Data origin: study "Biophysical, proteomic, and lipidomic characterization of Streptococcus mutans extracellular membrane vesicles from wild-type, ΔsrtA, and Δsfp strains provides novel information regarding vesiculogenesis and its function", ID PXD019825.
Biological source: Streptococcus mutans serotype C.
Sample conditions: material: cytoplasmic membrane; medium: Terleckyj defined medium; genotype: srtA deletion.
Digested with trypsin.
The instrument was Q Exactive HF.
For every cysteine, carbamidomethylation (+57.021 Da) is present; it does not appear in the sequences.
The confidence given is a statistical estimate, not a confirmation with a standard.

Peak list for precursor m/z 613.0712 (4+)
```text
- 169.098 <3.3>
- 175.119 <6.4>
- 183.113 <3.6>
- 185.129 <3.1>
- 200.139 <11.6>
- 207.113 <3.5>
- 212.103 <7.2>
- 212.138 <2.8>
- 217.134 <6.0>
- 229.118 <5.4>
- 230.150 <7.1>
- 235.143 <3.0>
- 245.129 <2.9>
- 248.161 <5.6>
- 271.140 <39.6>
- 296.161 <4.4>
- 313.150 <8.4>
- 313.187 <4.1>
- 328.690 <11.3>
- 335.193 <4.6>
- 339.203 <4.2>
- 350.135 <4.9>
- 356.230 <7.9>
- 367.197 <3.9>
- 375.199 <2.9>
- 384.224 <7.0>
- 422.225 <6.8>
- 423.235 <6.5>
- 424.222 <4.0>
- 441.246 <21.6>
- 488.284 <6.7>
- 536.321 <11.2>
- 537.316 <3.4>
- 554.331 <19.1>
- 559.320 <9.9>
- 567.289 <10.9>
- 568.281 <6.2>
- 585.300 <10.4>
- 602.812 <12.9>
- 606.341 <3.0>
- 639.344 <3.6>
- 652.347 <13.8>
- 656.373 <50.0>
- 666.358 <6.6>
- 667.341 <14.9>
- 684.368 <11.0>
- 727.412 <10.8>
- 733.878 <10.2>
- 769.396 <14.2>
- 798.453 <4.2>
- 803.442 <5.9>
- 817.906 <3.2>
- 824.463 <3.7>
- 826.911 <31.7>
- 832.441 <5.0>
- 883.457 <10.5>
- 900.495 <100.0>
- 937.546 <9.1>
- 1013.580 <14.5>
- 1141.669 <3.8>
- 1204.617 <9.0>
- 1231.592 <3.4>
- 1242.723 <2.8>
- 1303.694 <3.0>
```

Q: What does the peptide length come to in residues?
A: Length: 23 residues.

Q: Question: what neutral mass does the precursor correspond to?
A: By the relation M = (m/z − 1.00728) × 4, M is 2448.256 Da.

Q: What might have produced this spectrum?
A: {"QALASNVIDAYVSERPEALSSTK": 0.99}

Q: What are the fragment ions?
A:
230.15: y(2)-H2O
248.16: y(2)
296.16: b(3)-NH3
313.19: b(3)
335.19: y(3)
350.14: int. DAY
356.23: a(4)
367.20: b(4)-NH3
384.22: b(4)
422.23: y(4)
567.29: b(6)-H2O
585.30: b(6)
602.81: y(11)(2+)
606.34: y(6)
652.35: y(12)(2+)
666.36: b(7)-H2O
667.34: b(7)-NH3
684.37: b(7)
733.88: y(13)(2+)
769.40: y(14)(2+)
817.91: y(15)-H2O(2+)
826.91: y(15)(2+)
832.44: y(8)
883.46: y(16)(2+)
1204.62: y(11)
1303.69: y(12)
Probably co-isolated: GVNIPNTKIPFPALAER (3+, m/z 613.02): y(1) 175.12, b(3) 271.14, y(3) 375.20, y(4) 488.28, y(5) 559.32, y(6) 656.37, y(7) 803.44, b(8) 824.46, y(8) 900.50, b(9) 937.55, y(9) 1013.58, y(10) 1141.67, y(11) 1242.72